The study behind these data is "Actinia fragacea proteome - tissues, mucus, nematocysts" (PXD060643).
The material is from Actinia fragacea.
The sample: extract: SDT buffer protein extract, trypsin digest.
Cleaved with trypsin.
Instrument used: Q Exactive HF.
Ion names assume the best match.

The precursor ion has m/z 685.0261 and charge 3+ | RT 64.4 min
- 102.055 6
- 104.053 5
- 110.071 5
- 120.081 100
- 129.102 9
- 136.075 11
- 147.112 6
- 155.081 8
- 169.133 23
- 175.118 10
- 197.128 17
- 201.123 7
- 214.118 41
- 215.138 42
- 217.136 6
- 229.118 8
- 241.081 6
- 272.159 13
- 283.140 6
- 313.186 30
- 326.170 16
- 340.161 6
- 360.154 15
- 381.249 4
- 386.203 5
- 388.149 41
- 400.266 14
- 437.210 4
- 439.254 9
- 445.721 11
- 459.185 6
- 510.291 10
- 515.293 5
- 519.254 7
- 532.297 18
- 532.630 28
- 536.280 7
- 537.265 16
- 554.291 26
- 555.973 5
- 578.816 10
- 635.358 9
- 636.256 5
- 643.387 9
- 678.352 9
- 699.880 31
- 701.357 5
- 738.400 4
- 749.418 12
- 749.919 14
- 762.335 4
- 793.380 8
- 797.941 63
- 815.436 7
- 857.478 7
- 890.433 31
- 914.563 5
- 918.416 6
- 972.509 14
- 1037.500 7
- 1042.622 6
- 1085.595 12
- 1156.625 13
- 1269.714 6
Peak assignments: 175.118 = y1, 400.266 = y3, 515.293 = y4, 643.387 = y5, 857.478 = y7, 972.509 = y8, 1085.595 = y9, 1156.625 = y10, 578.816 = y10 2+, 1269.714 = y11, 635.358 = y11 2+, 699.880 = y12 2+, 749.418 = y13 2+, 797.941 = y14 2+, 555.973 = y15 3+, 241.081 = b2, 388.149 = b3, 459.185 = b4, 360.154 = a3, 169.133 = internal PV-CO, 197.128 = internal PV, 201.123 = internal VE-CO, 229.118 = internal VE, 326.170 = internal PVE, 439.254 = internal PVEL, 510.291 = internal PVELA, 102.055 = imm(E), 120.081 = imm(F), 749.919 = y13 2+ iso1
Sequences that fit:
* [Gln->pyro-Glu]-QEFAPVELAIDVDKDKPR (99%)
PTMs: cyclisation to pyroglutamate on the N-terminus
Elemental formula: C92H145N23O30
Calculated mass: 2052.0528 Da
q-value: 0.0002
Protein match: Titin-like isoform X3 (LOC116288075, A0A6P8HDK5)
Location: 4085-4102
Stretches of unproven order: Q1-E2, V12-D13, K16-P17